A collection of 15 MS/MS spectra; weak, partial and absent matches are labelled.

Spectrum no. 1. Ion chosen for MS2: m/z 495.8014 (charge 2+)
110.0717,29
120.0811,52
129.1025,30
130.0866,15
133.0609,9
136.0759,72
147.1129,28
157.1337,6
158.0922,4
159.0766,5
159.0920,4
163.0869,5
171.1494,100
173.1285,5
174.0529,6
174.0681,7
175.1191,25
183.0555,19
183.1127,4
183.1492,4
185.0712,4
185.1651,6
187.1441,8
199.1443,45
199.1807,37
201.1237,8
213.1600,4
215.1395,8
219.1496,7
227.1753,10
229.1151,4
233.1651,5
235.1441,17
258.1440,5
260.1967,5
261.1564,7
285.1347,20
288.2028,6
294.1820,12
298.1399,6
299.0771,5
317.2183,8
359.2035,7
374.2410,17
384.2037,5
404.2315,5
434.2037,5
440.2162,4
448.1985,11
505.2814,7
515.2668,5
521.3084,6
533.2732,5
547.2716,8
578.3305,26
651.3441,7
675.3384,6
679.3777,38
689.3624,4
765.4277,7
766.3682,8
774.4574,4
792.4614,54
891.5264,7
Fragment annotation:
- 147.1129: y1 +K
- 260.1967: y2 +L
- 317.2183: y3 +G
- 374.2410: y4 +G
- 521.3084: y5 +F
- 261.1564: y5 2+
- 578.3305: y6 +G
- 679.3777: y7 +T
- 792.4614: y8 +L
- 891.5264: y9 +V
- 199.1443: b2 +VV
- 129.1025: y1-H2O
- 130.0866: y1-NH3
- 774.4574: y8-H2O
- 171.1494: a2
- 159.0766: int. TG
- 185.1651: int. VL-CO
- 187.1441: int. LT-CO
- 213.1600: int. VL
- 215.1395: int. LT
- 120.0811: immonium F
Proposed sequence: VVLTGFGGLK
Estimated probability: 0.99
Bond coverage: 9 of 9 | Specificity: one end was not made by the enzyme

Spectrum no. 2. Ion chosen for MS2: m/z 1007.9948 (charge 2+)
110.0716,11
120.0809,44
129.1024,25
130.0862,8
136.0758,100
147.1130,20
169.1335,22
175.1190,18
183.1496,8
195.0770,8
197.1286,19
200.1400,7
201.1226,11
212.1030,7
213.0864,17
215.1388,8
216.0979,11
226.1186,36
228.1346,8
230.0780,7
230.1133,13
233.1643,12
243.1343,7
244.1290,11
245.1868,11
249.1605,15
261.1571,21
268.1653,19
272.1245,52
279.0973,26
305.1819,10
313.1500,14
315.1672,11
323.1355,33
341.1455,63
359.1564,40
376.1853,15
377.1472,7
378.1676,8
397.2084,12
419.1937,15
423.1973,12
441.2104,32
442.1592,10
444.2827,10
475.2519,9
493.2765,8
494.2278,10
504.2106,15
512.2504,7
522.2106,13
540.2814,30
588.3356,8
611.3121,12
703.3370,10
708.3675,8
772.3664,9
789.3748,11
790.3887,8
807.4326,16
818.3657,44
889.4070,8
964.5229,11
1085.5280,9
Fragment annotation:
- 147.1130: y1 +K
- 261.1571: y2 +N
- 376.1853: y3 +N(deam)
- 475.2519: y4 +V
- 588.3356: y5 +I
- 272.1245: b3 +DGV
- 419.1937: b4 +F
- 129.1024: y1-H2O
- 130.0862: y1-NH3
- 359.1564: y3-NH3
- 790.3887: y14-NH3 2+
- 244.1290: a3
- 228.1346: int. AGV
- 120.0809: immonium F
- 136.0758: immonium Y
Proposed sequence: DGVFIYFEDNAGVIVN(deam)NK
Estimated probability: 0.75
Other possibilities: another sequence or form (0.25)

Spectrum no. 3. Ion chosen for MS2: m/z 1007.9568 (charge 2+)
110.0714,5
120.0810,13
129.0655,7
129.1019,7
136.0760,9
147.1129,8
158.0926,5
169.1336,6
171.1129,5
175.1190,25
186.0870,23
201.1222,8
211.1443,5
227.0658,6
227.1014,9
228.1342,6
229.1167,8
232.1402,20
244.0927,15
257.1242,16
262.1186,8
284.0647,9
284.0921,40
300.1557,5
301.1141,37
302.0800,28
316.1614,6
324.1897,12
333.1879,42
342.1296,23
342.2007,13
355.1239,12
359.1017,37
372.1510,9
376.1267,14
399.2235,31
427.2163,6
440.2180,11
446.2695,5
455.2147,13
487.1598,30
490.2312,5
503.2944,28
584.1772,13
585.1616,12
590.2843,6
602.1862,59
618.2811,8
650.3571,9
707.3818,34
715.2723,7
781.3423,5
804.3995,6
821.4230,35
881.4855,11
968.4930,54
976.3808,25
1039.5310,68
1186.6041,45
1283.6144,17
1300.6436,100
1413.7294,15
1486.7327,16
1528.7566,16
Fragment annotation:
- 175.1190: y1 +R
- 232.1402: y2 +G
- 333.1879: y3 +T
- 446.2695: y4 +I
- 503.2944: y5 +G
- 650.3571: y6 +F
- 707.3818: y7 +G
- 821.4230: y8 +N
- 968.4930: y9 +F
- 1039.5310: y10 +A
- 1186.6041: y11 +F
- 1300.6436: y12 +N
- 1413.7294: y13 +I
- 1528.7566: y14 +D
- 302.0800: b3 +C(pyrocam)SA
- 359.1017: b4 +G
- 487.1598: b5 +Q
- 602.1862: b6 +D
- 715.2723: b7 +I
- 976.3808: b9 +NF
- 158.0926: y1-NH3
- 316.1614: y3-NH3
- 804.3995: y8-NH3
- 1283.6144: y12-NH3
- 584.1772: b6-H2O
- 585.1616: b6-NH3
- 129.0655: int. AG
- 171.1129: int. GI
- 186.0870: int. GQ
- 201.1222: int. DI-CO
- 228.1342: int. IN
- 229.1167: int. DI
- 244.0927: int. QD
- 257.1242: int. AGQ
- 262.1186: int. NF
- 301.1141: int. GQD
- 372.1510: int. AGQD
- 490.2312: int. DINF
- 120.0810: immonium F
Proposed sequence: C(pyrocam)SAGQDINFAFNGFGITGR
Estimated probability: 0.70
Other possibilities: another sequence or form (0.30)

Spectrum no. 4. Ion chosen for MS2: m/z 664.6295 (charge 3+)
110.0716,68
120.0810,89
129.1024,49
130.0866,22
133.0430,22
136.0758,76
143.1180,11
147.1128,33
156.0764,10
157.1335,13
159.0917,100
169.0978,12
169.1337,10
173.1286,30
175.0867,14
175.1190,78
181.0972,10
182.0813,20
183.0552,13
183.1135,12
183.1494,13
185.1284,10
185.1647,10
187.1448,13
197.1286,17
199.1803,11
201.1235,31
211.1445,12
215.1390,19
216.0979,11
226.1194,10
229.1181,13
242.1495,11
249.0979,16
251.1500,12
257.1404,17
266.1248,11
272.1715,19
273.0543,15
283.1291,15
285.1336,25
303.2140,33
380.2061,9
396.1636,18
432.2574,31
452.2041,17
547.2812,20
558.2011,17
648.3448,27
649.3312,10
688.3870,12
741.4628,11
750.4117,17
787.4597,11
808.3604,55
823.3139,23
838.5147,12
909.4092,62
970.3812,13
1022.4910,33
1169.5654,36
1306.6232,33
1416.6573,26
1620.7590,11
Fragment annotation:
- 175.1190: y1 +R
- 303.2140: y2 +K
- 432.2574: y3 +E
- 547.2812: y4 +D
- 808.3604: y6 +C(cam)T
- 909.4092: y7 +T
- 1022.4910: y8 +L
- 1169.5654: y9 +F
- 1306.6232: y10 +H
- 1620.7590: y12 +WQ
- 273.0543: b2 +C(pyrocam)E
- 558.2011: b4 +VW
- 823.3139: b6 +QH
- 970.3812: b7 +F
- 1416.6573: y11-H2O
- 187.1448: int. LT-CO
- 197.1286: int. LT-H2O
- 201.1235: int. EV-CO
- 215.1390: int. LT
- 229.1181: int. EV
- 257.1404: int. HF-CO
- 266.1248: int. QH
- 285.1336: int. HF
- 452.2041: int. WQH
- 110.0716: immonium H
- 120.0810: immonium F
- 133.0430: immonium C(cam)
- 159.0917: immonium W
Proposed sequence: C(pyrocam)EVWQHFLTC(cam)TDEKR
Estimated probability: 0.75
Other possibilities: another sequence or form (0.25)

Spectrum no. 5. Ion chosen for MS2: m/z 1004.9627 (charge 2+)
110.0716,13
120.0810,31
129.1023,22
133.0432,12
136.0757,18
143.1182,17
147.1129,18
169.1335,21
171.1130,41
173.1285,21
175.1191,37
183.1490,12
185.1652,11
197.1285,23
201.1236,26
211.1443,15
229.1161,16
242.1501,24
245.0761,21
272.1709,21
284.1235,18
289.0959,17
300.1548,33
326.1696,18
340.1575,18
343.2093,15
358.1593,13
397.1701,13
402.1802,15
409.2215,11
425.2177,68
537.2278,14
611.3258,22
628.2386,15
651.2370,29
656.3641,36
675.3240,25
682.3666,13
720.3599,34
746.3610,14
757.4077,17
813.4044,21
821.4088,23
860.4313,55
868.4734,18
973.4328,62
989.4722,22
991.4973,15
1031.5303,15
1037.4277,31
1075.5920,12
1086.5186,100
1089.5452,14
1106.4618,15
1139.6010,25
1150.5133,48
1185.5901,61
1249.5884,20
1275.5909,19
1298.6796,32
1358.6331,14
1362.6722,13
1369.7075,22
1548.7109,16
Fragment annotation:
- 175.1191: y1 +R
- 272.1709: y2 +P
- 343.2093: y3 +A
- 675.3240: y7
- 746.3610: y8 +A
- 1037.4277: y10 +C(cam)M
- 1150.5133: y11 +L
- 1249.5884: y12 +V
- 1362.6722: y13 +L
- 245.0761: b2 +ED
- 358.1593: b3 +I
- 611.3258: y7-CH4SO
- 682.3666: y8-CH4SO
- 813.4044: y9-CH4SO
- 973.4328: y10-CH4SO
- 1086.5186: y11-CH4SO
- 1185.5901: y12-CH4SO
- 1369.7075: y14-CH4SO
- 397.1701: b4-H2O
- 628.2386: b6-H2O
- 133.0432: immonium C(cam)
Proposed sequence: EDIGC(cam)ALVLC(cam)MAGAGM(ox)APR as its M+1 isotope
Estimated probability: 0.99
Bond coverage: 11 of 18

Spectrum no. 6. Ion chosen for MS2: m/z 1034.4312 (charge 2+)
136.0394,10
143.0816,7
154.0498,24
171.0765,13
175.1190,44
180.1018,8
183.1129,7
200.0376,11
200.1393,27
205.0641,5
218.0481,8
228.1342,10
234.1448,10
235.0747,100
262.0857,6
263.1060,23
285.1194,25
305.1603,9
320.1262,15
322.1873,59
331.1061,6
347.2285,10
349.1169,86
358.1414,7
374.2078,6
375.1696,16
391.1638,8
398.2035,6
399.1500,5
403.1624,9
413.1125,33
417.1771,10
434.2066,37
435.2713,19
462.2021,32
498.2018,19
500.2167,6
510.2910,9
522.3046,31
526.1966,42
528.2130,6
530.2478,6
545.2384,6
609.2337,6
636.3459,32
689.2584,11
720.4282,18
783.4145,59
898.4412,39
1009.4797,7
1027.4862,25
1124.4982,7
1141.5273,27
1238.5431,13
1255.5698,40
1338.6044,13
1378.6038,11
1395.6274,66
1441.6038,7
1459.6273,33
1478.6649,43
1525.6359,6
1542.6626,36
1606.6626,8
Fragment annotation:
- 175.1190: y1 +R
- 322.1873: y2 +F
- 435.2713: y3 +I
- 522.3046: y4 +S
- 636.3459: y5 +N
- 783.4145: y6 +F
- 898.4412: y7 +D
- 1027.4862: y8 +E
- 1141.5273: y9 +N
- 1255.5698: y10 +N
- 1606.6626: y13 +M(diox)GM
- 235.0747: b2 +SM(ox)
- 349.1169: b3 +N
- 462.2021: b4 +I
- 305.1603: y2-NH3
- 1009.4797: y8-H2O
- 1124.4982: y9-NH3
- 1238.5431: y10-NH3
- 171.0765: b2-CH4SO
- 285.1194: b3-CH4SO
- 331.1061: b3-H2O
- 398.2035: b4-CH4SO
- 434.2066: a4
- 200.1393: int. NI-CO
- 228.1342: int. NI
- 262.0857: int. M(ox)N
- 375.1696: int. M(ox)NI
- 391.1638: int. NIM(diox)
Proposed sequence: SM(ox)NIM(diox)GMNNEDFNSIFR
Estimated probability: 0.90
Bond coverage: 13 of 16

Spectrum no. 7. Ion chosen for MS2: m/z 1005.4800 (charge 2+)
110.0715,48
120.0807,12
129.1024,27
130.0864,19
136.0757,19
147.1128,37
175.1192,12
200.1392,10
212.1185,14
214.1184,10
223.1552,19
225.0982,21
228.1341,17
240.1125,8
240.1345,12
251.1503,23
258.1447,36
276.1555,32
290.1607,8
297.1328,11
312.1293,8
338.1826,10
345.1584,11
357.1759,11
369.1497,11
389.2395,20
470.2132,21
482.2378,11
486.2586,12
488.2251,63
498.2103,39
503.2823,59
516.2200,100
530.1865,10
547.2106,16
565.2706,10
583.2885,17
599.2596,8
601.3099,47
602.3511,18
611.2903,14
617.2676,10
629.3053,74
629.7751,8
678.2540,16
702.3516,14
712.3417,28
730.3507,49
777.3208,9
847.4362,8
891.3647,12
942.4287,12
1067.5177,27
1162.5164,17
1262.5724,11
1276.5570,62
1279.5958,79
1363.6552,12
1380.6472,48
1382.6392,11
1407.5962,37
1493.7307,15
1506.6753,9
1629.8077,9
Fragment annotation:
- 147.1128: y1 +K
- 276.1555: y2 +E
- 389.2395: y3 +L
- 503.2823: y4 +N
- 602.3511: y5 +V
- 847.4362: y7 +NM
- 1067.5177: y9 +GY
- 1279.5958: y11 +PD
- 1380.6472: y12 +T
- 1493.7307: y13 +I
- 516.2200: b5
- 629.3053: b6 +I
- 730.3507: b7 +T
- 942.4287: b9 +PD
- 1162.5164: b11 +GY
- 1276.5570: b12 +N
- 1407.5962: b13 +M
- 1506.6753: b14 +V
- 129.1024: y1-H2O
- 130.0864: y1-NH3
- 258.1447: y2-H2O
- 486.2586: y4-NH3
- 1262.5724: y11-NH3
- 498.2103: b5-H2O
- 611.2903: b6-H2O
- 712.3417: b7-H2O
- 629.7751: b12-H2O 2+
- 488.2251: a5
- 601.3099: a6
- 200.1392: int. NL-CO
- 214.1184: int. VN
- 223.1552: int. HI-CO
- 225.0982: int. SH
- 228.1341: int. NL
- 251.1503: int. HI
- 312.1293: int. SSH
- 338.1826: int. SHI
- 345.1584: int. NMV
- 357.1759: int. NLE
- 369.1497: int. GSSH
- 547.2106: int. PDGYN
- 678.2540: int. PDGYNM
- 110.0715: immonium H
- 120.0807: immonium F
- 136.0757: immonium Y
Proposed sequence: FGSSHITPDGYNMVNLEK as its M+1 isotope
Estimated probability: 0.99
Bond coverage: 11 of 17

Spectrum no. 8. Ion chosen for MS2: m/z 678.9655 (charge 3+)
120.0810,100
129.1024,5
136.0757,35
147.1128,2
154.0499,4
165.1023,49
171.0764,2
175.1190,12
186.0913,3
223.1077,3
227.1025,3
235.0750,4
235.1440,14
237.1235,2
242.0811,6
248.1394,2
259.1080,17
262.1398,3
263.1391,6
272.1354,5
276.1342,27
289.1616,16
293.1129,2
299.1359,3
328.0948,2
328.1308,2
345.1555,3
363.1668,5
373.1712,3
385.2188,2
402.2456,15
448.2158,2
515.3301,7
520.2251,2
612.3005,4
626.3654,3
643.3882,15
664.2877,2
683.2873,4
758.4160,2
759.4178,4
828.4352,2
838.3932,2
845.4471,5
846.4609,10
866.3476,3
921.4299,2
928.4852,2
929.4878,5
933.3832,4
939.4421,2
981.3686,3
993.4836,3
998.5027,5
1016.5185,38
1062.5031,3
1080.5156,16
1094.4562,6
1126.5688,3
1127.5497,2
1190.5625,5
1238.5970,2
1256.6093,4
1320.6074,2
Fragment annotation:
- 147.1128: y1 +K
- 262.1398: y2 +D
- 520.2251: y4 +EE
- 683.2873: y5 +Y
- 933.3832: y7 +SY
- 612.3005: b5
- 838.3932: b7 +PE
- 939.4421: b8 +T
- 129.1024: y1-H2O
- 373.1712: y3-H2O
- 921.4299: b8-H2O
- 136.0757: immonium Y
Proposed sequence: KPEQEPETYSYYEEDK
Estimated probability: 0.90
Bond coverage: 8 of 15

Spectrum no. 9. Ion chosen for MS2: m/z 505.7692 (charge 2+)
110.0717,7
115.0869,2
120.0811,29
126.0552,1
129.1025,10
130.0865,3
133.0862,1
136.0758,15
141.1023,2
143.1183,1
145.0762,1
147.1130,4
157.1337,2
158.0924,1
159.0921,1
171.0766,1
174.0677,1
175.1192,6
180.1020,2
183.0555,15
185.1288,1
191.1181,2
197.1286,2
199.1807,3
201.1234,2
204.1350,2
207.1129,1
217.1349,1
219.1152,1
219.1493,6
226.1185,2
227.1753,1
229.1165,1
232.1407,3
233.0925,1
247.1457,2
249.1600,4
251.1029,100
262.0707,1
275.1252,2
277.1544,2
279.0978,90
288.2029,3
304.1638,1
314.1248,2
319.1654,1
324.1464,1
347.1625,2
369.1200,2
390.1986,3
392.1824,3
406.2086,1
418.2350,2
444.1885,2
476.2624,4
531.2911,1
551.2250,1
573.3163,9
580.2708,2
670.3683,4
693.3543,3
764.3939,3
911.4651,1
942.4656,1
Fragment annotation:
- 147.1130: y1 +K
- 204.1350: y2 +G
- 390.1986: y4 +GE
- 580.2708: y5 +W(kyn)
- 693.3543: y6 +L
- 764.3939: y7 +A
- 911.4651: y8 +F
- 247.1457: b2 +VF
- 129.1025: y1-H2O
- 130.0865: y1-NH3
- 219.1493: a2
- 120.0811: immonium F
- 159.0921: immonium W
Proposed sequence: VFALW(kyn)GEGK
Estimated probability: 0.75
Other possibilities: another sequence or form (0.25)

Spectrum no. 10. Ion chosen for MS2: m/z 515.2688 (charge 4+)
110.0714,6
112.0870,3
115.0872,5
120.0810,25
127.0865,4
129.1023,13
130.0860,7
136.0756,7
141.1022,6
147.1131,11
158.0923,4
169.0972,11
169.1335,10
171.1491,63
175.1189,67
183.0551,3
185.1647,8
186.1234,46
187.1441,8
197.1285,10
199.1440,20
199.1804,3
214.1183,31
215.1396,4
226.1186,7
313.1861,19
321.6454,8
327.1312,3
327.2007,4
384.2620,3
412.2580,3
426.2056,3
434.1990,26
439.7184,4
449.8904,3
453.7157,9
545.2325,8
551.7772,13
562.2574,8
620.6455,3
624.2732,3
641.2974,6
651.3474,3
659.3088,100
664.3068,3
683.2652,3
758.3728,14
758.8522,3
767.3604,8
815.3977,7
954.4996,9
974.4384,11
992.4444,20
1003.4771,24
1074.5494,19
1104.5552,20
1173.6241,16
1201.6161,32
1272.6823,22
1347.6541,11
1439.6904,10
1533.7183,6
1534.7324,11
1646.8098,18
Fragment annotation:
- 175.1189: y1 +R
- 434.1990: y4 +SGD
- 562.2574: y5 +Q
- 659.3088: y6 +P
- 758.3728: y7 +V
- 954.4996: y9 +PV
- 1347.6541: y12 +LLE(ca)
- 1533.7183: y14 +AD
- 767.3604: y14 2+
- 1646.8098: y15 +L
- 199.1440: b2 +VV
- 313.1861: b3 +N
- 412.2580: b4 +V
- 1104.5552: b10
- 1201.6161: b11 +P
- 158.0923: y1-NH3
- 545.2325: y5-NH3
- 641.2974: y6-H2O
- 321.6454: y6-NH3 2+
- 758.8522: y14-NH3 2+
- 815.3977: y15-NH3 2+
- 171.1491: a2
- 384.2620: a4
- 1173.6241: a11
- 169.1335: int. PV-CO
- 186.1234: int. VN-CO
- 197.1285: int. PV
- 214.1183: int. VN
- 226.1186: int. PQ
- 327.2007: int. NVL
- 112.0870: immonium R-NH3
Proposed sequence: VVNVLADLLEPVVPQSGDR and a calcium ion in place of two protons (+37.947 Da), position not fixed by the fragments
Estimated probability: 0.90

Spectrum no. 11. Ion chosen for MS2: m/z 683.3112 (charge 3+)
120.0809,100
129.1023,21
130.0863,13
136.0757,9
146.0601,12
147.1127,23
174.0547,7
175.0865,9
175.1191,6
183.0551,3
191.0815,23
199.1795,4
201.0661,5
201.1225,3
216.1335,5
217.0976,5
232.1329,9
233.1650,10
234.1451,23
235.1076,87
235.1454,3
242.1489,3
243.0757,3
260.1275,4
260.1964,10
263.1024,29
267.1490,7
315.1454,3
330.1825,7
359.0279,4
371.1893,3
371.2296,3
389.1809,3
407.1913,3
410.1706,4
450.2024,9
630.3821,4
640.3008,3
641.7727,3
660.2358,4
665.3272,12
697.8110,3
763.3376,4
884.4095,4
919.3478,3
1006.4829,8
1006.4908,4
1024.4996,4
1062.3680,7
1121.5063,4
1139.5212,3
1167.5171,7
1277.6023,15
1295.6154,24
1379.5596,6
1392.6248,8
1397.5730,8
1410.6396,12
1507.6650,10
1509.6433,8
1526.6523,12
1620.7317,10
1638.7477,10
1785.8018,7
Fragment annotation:
- 147.1127: y1 +K
- 260.1964: y2 +L
- 630.3821: y5 +LQE
- 1139.5212: y9
- 1295.6154: y11 +GV
- 1410.6396: y12 +D
- 763.3376: y13 2+ +D
- 1638.7477: y14 +L
- 263.1024: b2 +DF
- 410.1706: b3 +F
- 1062.3680: b9
- 129.1023: y1-H2O
- 130.0863: y1-NH3
- 371.2296: y3-H2O
- 1121.5063: y9-H2O
- 1277.6023: y11-H2O
- 1392.6248: y12-H2O
- 1507.6650: y13-H2O
- 1620.7317: y14-H2O
- 884.4095: y15-H2O 2+
- 235.1076: a2
- 242.1489: int. LQ
- 371.1893: int. LQE
- 120.0809: immonium F
Proposed sequence: DFFLDDGVDEQVLQELK + a calcium ion in place of two protons (+37.947 Da) (site open)
Estimated probability: 0.90

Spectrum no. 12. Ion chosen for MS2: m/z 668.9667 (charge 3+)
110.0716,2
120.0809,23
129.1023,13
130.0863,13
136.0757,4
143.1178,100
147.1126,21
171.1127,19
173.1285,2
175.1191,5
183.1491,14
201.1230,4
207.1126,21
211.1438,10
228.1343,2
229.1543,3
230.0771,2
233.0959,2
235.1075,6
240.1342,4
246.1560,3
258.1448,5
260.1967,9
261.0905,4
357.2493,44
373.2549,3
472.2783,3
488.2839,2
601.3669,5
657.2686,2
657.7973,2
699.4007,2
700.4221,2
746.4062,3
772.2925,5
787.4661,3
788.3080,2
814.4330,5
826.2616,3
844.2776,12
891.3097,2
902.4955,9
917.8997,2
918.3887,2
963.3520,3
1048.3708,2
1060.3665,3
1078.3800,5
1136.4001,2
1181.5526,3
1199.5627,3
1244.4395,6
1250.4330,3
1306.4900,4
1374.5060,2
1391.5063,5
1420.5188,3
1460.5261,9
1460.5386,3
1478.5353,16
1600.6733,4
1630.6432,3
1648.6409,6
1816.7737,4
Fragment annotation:
- 147.1126: y1 +K
- 260.1967: y2 +L
- 357.2493: y3 +P
- 472.2783: y4 +D
- 699.4007: y6 +NL
- 814.4330: y7 +D
- 657.7973: y11 2+
- 1600.6733: y14 +GND
- 917.8997: y16 2+ +SF
- 171.1127: b2 +GI
- 258.1448: b3 +S
- 844.2776: b8
- 1078.3800: b10 +FS
- 1306.4900: b12 +ID
- 1648.6409: b15 +NLD
- 129.1023: y1-H2O
- 130.0863: y1-NH3
- 1816.7737: y16-H2O
- 240.1342: b3-H2O
- 826.2616: b8-H2O
- 1060.3665: b10-H2O
- 1630.6432: b15-H2O
- 143.1178: a2
- 173.1285: int. IS-CO
- 183.1491: int. PL-CO
- 201.1230: int. IS
- 207.1126: int. SF-CO
- 211.1438: int. PL
- 228.1343: int. NL
- 230.0771: int. ND
- 235.1075: int. SF
- 120.0809: immonium F
Proposed sequence: GISFGNDDFSIDNLDPLK + a calcium ion in place of two protons (+37.947 Da) (site open)
Estimated probability: 0.90

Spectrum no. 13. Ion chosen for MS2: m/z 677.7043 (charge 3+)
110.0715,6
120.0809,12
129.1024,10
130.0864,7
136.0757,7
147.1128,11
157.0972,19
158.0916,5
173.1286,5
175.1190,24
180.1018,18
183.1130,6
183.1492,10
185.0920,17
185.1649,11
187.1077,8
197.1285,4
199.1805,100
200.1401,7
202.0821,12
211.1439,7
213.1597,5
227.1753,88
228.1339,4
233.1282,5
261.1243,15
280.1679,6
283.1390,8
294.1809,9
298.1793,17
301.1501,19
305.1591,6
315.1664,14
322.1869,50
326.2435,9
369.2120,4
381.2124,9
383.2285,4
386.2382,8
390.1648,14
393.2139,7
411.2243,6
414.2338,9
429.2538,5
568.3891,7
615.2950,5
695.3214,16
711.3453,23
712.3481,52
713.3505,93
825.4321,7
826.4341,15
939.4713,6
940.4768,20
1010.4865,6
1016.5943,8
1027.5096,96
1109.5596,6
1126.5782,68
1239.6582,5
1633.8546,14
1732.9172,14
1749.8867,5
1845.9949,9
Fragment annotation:
- 147.1128: y1 +K
- 294.1809: y2 +F
- 381.2124: y3 +S
- 1633.8546: y15
- 1732.9172: y16 +V
- 1845.9949: y17 +L
- 185.0920: b2 +SP
- 298.1793: b3 +L
- 129.1024: y1-H2O
- 130.0864: y1-NH3
- 280.1679: b3-H2O
- 157.0972: a2
- 120.0809: immonium F
Proposed sequence: SPLVAARPDDLNLSSLSFK as its M+1 isotope
Estimated probability: 0.65
Other possibilities: another sequence or form (0.35)

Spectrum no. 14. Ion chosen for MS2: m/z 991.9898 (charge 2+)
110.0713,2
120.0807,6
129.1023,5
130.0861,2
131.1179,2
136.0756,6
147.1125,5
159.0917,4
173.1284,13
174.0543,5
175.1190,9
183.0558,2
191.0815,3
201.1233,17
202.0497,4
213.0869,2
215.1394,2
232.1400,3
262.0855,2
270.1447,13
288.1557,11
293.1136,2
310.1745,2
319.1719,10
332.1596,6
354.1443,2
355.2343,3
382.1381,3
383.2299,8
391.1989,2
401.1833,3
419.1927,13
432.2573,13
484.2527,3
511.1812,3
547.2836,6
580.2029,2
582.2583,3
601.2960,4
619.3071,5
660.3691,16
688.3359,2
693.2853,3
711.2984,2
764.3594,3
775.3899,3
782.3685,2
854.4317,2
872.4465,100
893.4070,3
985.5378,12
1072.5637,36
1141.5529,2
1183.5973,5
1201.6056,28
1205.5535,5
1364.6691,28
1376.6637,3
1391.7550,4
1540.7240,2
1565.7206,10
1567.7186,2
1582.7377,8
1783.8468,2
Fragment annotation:
- 175.1190: y1 +R
- 232.1400: y2 +G
- 319.1719: y3 +S
- 432.2573: y4 +I
- 547.2836: y5 +D
- 660.3691: y6 +L
- 775.3899: y7 +D
- 872.4465: y8 +P
- 985.5378: y9 +L
- 1072.5637: y10 +S
- 1201.6056: y11 +E
- 1364.6691: y12 +Y
- 1582.7377: y13 +W(diox)
- 201.1233: b2 +SL
- 288.1557: b3 +S
- 619.3071: b5 +LW(diox)
- 782.3685: b6 +Y
- 854.4317: y8-H2O
- 1183.5973: y11-H2O
- 1565.7206: y13-NH3
- 270.1447: b3-H2O
- 383.2299: b4-H2O
- 764.3594: b6-H2O
- 893.4070: b7-H2O
- 173.1284: a2
- 213.0869: int. PD
- 293.1136: int. YE
- 332.1596: int. LW(diox)
- 354.1443: int. W(diox)Y-CO
- 382.1381: int. W(diox)Y
- 401.1833: int. SLW(diox)-H2O
- 419.1927: int. SLW(diox)
- 511.1812: int. W(diox)YE
- 582.2583: int. SLW(diox)Y
- 136.0756: immonium Y
- 159.0917: immonium W
Proposed sequence: SLSLW(diox)YESLPDLDISGR
Estimated probability: 0.90
Bond coverage: 15 of 16

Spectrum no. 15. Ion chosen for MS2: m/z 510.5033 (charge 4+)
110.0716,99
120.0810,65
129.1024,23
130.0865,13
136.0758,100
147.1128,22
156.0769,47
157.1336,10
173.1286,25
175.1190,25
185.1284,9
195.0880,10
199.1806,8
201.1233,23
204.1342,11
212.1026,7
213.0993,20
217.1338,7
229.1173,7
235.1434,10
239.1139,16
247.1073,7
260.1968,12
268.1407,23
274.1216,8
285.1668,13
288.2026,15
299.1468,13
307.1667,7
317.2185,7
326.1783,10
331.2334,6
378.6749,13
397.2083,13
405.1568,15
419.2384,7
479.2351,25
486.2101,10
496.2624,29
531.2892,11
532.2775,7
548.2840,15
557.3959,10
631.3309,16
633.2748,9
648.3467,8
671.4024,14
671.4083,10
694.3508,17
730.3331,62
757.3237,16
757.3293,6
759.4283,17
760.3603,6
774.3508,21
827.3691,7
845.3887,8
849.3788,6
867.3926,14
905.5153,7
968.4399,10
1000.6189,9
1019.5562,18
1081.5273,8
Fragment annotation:
- 156.0769: y1 +H
- 213.0993: y2 +G
- 326.1783: y3 +L
- 486.2101: y4 +C(cam)
- 633.2748: y5 +F
- 730.3331: y6 +P
- 867.3926: y7 +H
- 968.4399: y8 +T
- 1081.5273: y9 +L
- 285.1668: b2 +QR
- 496.2624: b4 +PN
- 774.3508: b6 +YD
- 845.3887: b7 +A
- 195.0880: y2-H2O
- 268.1407: b2-NH3
- 479.2351: b4-NH3
- 757.3237: b6-NH3
- 378.6749: b6-H2O 2+
- 157.1336: int. AL-CO
- 185.1284: int. AL
- 212.1026: int. PN
- 239.1139: int. TH
- 274.1216: int. C(cam)L
- 405.1568: int. PFC(cam)
- 110.0716: immonium H
- 120.0810: immonium F
- 136.0758: immonium Y
Proposed sequence: QRPNYDALLTHPFC(cam)LGH
Estimated probability: 0.99
Bond coverage: 13 of 16 | Specificity: one end was not made by the enzyme

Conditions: Species listed for the study: Spodoptera frugiperda and Trichoplusia ni. For digestion, trypsin was used. Where isotope peaks gave a fragment's charge, it was converted to its singly charged m/z.